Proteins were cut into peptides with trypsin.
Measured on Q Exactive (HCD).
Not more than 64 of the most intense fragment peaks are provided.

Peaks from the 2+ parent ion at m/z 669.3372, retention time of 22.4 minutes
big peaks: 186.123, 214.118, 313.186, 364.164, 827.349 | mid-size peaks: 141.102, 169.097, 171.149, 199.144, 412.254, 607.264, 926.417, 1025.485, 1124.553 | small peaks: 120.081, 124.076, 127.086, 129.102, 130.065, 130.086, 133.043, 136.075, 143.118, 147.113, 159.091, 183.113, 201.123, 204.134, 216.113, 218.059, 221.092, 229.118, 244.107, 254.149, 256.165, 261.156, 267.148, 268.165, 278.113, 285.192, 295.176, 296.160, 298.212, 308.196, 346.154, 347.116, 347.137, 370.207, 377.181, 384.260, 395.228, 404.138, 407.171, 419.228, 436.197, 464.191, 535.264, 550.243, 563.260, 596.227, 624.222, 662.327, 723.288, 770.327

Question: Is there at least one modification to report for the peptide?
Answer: Yes, the peptide is modified: carbamidomethylation on C10.

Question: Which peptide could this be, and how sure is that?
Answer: NVVVVGYGWC[+57.0215]GK (99%)

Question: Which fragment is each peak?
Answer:
| m/z | ion |
|---|---|
| 147.113 | y1 +K |
| 204.134 | y2 +G |
| 364.164 | y3 +C[+57.0215] |
| 550.243 | y4 +W |
| 607.264 | y5 +G |
| 770.327 | y6 +Y |
| 827.349 | y7 +G |
| 926.417 | y8 +V |
| 1025.485 | y9 +V |
| 1124.553 | y10 +V |
| 214.118 | b2 +NV |
| 313.186 | b3 +V |
| 412.254 | b4 +V |
| 129.102 | y1-18 |
| 130.086 | y1-17 |
| 346.154 | y3-18 |
| 347.137 | y3-17 |
| 295.176 | b3-18 |
| 296.160 | b3-17 |
| 395.228 | b4-17 |
| 186.123 | a2 |
| 285.192 | a3 |
| 384.260 | a4 |
| 171.149 | VV-28 internal |
| 199.144 | VV internal |
| 216.113 | GW-28 internal |
| 218.059 | C[+57.0215]G internal |
| 221.092 | GY internal |
| 244.107 | GW internal |
| 256.165 | VVG internal |
| 278.113 | GYG internal |
| 298.212 | VVV internal |
| 347.116 | WC[+57.0215] internal |
| 377.181 | VGYG internal |
| 404.138 | GWC[+57.0215] internal |
| 407.171 | YGW internal |
| 419.228 | VVGY internal |
| 464.191 | GYGW internal |
| 133.043 | imm(C(cam)) |
| 136.075 | imm(Y) |
| 159.091 | imm(W) |